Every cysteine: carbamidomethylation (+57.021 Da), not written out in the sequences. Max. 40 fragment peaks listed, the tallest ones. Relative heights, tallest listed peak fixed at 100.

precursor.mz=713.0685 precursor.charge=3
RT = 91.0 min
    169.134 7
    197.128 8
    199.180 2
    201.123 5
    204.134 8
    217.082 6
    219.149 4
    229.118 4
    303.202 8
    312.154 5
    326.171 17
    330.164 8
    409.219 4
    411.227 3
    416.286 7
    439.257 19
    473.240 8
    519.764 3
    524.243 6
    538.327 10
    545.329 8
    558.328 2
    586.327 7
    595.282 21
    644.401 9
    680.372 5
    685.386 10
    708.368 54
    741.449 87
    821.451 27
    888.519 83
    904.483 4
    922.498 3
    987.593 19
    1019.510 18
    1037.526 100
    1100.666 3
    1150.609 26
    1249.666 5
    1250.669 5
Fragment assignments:
mz,ion
204.134,y2 +GK
303.202,y3 +V
416.286,y4 +I
545.329,y5 +E
644.401,y6 +V
741.449,y7 +P
888.519,y8 +F
987.593,y9 +V
1100.666,y10 +L
409.219,b4
524.243,b5 +D
595.282,b6 +A
708.368,b7 +I
821.451,b8 +L
411.227,b8 2+
922.498,b9 +T
1037.526,b10 +D
1150.609,b11 +L
1249.666,b12 +V
904.483,b9-H2O
1019.510,b10-H2O
680.372,a7
169.134,int(PV-CO)
197.128,int(PV)
201.123,int(DL-CO)
217.082,int(TD)
229.118,int(DL)
312.154,int(LTD-H2O)
326.171,int(PVE)
330.164,int(LTD)
439.257,int(PVEI)
473.240,int(FPVE)
1250.669,b12 M+1
Best match: TAVHDAILTDLVFPVEIVGK
Probability: 99%
Monoisotopic mass: 2136.1831 Da | Share of listed intensity explained: 94% | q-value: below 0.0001 | Protein match: 40S ribosomal protein S7 (SMACR_06672, A0A8S8ZP33) | Protein positions: 129-148 | Protein's organism: Sordaria macrospora | Precursor neutral mass: 2136.184 Da | Residues the ladder does not order: T1-H4, G19-K20

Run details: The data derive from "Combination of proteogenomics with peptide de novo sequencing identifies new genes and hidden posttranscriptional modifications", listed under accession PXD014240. Sampled organism(s): Sordaria macrospora. Enzyme used for proteolysis: trypsin.